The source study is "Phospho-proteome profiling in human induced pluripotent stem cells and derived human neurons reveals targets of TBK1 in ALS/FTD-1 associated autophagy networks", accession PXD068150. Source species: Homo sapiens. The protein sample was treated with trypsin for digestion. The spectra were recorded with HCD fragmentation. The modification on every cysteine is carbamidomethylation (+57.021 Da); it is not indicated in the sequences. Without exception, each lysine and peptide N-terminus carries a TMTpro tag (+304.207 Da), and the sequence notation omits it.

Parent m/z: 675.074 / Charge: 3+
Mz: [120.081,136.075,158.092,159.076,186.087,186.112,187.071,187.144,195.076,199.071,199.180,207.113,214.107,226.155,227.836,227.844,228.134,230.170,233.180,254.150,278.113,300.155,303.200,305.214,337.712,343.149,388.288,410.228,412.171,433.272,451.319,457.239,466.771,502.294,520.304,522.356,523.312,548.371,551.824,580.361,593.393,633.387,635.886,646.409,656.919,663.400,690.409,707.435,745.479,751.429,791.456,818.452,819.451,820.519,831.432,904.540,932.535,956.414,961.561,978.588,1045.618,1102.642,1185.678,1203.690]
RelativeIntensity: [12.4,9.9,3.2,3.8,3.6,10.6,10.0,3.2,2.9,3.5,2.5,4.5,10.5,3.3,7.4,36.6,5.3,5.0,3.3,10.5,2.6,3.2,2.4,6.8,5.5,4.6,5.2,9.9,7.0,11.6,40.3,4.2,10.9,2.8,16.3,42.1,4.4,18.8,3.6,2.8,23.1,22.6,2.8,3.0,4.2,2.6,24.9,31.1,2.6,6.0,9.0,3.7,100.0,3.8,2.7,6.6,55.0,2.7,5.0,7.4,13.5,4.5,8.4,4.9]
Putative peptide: QSLGELIGTLNAAK
Confidence: secure
Other candidates: -
Elemental formula: C77[13C]14H157N19[15N]4O27; Calculated monoisotopic mass: 2022.1970 Da; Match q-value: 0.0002; Species: Homo sapiens; Precursor neutral mass: 2022.200 Da; Residues the ladder does not order: none
Annotation: 819.45 -> b5+, 932.54 -> b6+, 522.36 -> y2+, 451.32 -> y1+, 707.44 -> y4+, 690.41 -> b4+, 593.39 -> y3+, 633.39 -> b3+, 520.30 -> b2+, 1045.62 -> b7+, 433.27 -> b1+, 187.07 -> internal GE, 791.46 -> a5+, 1185.68 -> b9-H2O+, 978.59 -> y7+, 305.21 -> tag ion, 904.54 -> y6-NH3+, 228.13 -> internal LN, 961.56 -> y7-NH3+, 1203.69 -> b9+, 1102.64 -> b8+, 820.52 -> y5+, 159.08 -> internal GT, 186.09 -> internal NA, 158.09 -> internal NA-CO, 300.16 -> internal LGE, 502.29 -> b2-H2O+